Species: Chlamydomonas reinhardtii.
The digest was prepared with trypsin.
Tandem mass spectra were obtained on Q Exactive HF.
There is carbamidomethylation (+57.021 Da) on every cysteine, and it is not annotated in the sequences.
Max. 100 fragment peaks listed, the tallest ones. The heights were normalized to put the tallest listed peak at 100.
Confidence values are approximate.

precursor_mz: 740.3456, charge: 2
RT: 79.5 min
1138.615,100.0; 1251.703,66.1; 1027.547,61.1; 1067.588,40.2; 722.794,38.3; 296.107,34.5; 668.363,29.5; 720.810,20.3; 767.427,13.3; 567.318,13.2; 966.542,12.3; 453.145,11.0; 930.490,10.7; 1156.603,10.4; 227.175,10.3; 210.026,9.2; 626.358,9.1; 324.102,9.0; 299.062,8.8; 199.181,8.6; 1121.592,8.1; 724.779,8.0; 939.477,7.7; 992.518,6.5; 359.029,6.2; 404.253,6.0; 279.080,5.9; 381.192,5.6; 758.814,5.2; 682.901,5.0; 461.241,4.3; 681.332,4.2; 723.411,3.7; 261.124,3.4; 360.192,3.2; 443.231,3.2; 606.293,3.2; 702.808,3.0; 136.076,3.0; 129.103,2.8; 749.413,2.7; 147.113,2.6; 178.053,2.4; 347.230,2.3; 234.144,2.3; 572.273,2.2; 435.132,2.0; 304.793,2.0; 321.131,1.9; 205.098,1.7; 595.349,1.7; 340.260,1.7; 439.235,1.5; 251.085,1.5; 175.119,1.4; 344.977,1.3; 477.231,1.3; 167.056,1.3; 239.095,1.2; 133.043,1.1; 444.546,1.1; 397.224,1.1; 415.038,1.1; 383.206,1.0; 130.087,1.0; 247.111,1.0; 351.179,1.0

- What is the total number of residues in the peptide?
  12 residues.

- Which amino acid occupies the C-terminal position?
  It is lysine (K).

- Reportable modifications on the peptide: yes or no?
  No reportable modification.

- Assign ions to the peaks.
  147.113 is y1 +K; 234.144 is y2 +S; 347.230 is y3 +L; 404.253 is y4 +G; 567.318 is y5 +Y; 668.363 is y6 +T; 767.427 is y7 +V; 930.490 is y8 +Y; 1027.547 is y9 +P; 1156.603 is y10 +E; 324.102 is b2 +CY; 453.145 is b3 +E; 129.103 is y1-H2O; 130.087 is y1-NH3; 749.413 is y7-H2O; 435.132 is b3-H2O; 133.043 is a1; 296.107 is a2; 360.192 is int(PYV); 461.241 is int(PYVT); 136.076 is Imm-Y

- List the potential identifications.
  CYEPYVTYGLSK, 0.99
Another precursor seems to contribute: ILIATTNRTFSIK (2+, m/z 739.44): 227.175 is b2; 340.260 is b3; 595.349 is y5; 966.542 is y8; 1067.588 is y9; 1251.703 is y11